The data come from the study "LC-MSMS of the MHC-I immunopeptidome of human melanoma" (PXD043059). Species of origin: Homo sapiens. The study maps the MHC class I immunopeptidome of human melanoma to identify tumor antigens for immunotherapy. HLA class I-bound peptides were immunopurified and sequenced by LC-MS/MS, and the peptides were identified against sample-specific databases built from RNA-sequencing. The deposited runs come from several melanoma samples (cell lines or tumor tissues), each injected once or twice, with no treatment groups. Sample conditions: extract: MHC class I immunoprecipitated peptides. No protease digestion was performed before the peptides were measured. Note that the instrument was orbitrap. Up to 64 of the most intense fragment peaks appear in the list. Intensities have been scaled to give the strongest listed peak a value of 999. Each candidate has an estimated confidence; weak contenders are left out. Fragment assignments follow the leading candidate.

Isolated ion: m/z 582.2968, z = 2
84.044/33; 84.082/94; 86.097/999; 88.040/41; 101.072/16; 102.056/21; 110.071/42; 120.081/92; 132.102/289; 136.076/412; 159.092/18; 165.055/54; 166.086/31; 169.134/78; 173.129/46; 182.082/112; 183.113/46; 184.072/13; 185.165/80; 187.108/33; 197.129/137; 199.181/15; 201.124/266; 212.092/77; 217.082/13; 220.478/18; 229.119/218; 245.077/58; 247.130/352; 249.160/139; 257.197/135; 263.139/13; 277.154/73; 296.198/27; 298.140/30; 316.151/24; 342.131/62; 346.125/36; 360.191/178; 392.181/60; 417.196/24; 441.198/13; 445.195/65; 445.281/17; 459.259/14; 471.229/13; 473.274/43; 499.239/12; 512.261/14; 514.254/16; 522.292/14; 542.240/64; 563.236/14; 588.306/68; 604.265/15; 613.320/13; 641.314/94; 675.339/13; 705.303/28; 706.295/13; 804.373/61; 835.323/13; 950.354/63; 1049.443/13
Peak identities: y1 (132.102) | y2 (247.130) | b2 (201.124) | b3 (316.151) | b4 (445.195) | b6 (641.314) | b7 (804.373) | y2-H2O (229.119) | b2-H2O (183.113) | b3-H2O (298.140) | a2 (173.129) | a4 (417.196) | a6 (613.320) | internal PV-CO (169.134) | internal PV (197.129) | internal TD (217.082) | internal DE (245.077) | internal YI-CO (249.160) | internal VY (263.139) | internal YI (277.154) | internal DEP (342.131) | internal TDE (346.125) | internal PVY (360.191) | internal YID (392.181) | internal DEPV (441.198) | internal PVYI (473.274) | internal PVYID (588.306) | immonium E-H2O (84.044) | immonium L/I (86.097) | immonium D (88.040) | immonium E (102.056) | immonium Y (136.076)
Candidate sequences:
  VTDEPVYIDL | 99%
PTMs: none
Monoisotopic mass: 1162.5758 Da
Share of listed intensity explained: 77%
Bonds covered: 7 of 9
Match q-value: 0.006
Organism: Homo sapiens
Measured neutral mass: 1162.579 Da